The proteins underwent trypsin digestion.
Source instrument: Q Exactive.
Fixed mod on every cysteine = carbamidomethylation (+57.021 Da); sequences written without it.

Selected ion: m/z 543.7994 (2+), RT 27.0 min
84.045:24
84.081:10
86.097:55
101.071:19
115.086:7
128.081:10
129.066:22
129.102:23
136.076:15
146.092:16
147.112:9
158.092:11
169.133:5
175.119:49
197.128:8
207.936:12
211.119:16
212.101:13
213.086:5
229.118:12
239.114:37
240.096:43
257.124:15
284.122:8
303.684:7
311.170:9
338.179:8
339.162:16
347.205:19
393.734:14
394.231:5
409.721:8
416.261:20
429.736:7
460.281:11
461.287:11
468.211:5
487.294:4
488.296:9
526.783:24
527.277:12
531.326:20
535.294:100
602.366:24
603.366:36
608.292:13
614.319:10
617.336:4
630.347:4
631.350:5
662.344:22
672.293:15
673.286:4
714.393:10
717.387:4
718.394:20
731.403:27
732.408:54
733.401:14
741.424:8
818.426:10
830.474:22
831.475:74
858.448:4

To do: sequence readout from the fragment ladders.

Since the precursor at m/z 543.7994 has charge 2+, its neutral mass is 1085.584 Da.

y ions, from the C-terminus, starting at water plus a proton (19.018):
y1 175.119: +156.101 = R
y3 347.205: +172.086 = a gap, perhaps A + T
y4 460.281: +113.076 = L/I
y5 531.326: +71.045 = A
y6 602.366: +71.040 = A
y7 731.403: +129.037 = E
y8 830.474: +99.071 = V
Interval from the last y ion to the full peptide (MH+): 256.12 = perhaps Q + Q

Sequence with mass gaps: {256.12}VEAAL{172.086}R. L is written for L/I.

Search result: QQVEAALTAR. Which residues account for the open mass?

- QQ: calculated 256.117, observed 256.12
- TA: calculated 172.085, observed 172.086
The whole peptide comes to 1085.583 Da, against 1085.584 measured.

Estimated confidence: near certain
Annotated peaks: p-NH3 2+ at 535.294 | imm. L/I at 86.097 | y1 at 175.119 | b2-NH3 at 240.096 | b2-H2O at 239.114 | y7 at 731.403 | imm. E-H2O at 84.045 | y6 at 602.366 | y8 at 830.474 | y5 at 531.326 | a1 at 101.071 | y3 at 347.205 | b3-NH3 at 339.162 | b2 at 257.124 | int(VE) at 229.118 | y4 at 460.281 | y1-NH3 at 158.092 | b3-H2O at 338.179 | b4-NH3 at 468.211